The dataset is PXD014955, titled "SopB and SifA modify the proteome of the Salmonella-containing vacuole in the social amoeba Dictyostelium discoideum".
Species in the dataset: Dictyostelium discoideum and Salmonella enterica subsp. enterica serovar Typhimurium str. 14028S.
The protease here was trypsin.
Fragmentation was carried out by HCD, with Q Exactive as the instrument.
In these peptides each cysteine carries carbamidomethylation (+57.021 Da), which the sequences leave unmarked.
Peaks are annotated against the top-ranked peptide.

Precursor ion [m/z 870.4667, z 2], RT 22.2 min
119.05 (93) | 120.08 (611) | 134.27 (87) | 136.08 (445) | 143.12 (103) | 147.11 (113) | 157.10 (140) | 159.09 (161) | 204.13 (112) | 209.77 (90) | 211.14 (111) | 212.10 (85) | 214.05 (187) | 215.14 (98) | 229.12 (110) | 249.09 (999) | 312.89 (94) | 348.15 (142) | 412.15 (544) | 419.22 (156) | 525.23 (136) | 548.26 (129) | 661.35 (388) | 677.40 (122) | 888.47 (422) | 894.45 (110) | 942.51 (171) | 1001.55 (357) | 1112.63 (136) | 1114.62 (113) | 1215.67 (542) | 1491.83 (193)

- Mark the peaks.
  147.11 [y1 +K], 204.13 [y2 +G], 419.22 [y4 +NT], 548.26 [y5 +E], 661.35 [y6 +L], 888.47 [y8 +NI], 1001.55 [y9 +I], 1114.62 [y10 +I], 1215.67 [y11 +T], 1491.83 [y13 +YL], 249.09 [b2 +TM[Oxidation]], 412.15 [b3 +Y], 525.23 [b4 +L], 348.15 [b3-CH4SO], 215.14 [internal-LT], 136.08 [imm Y]

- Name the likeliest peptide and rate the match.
  TM[Oxidation]YLTIINILENTGK
Probability: 0.99
Alternatives: none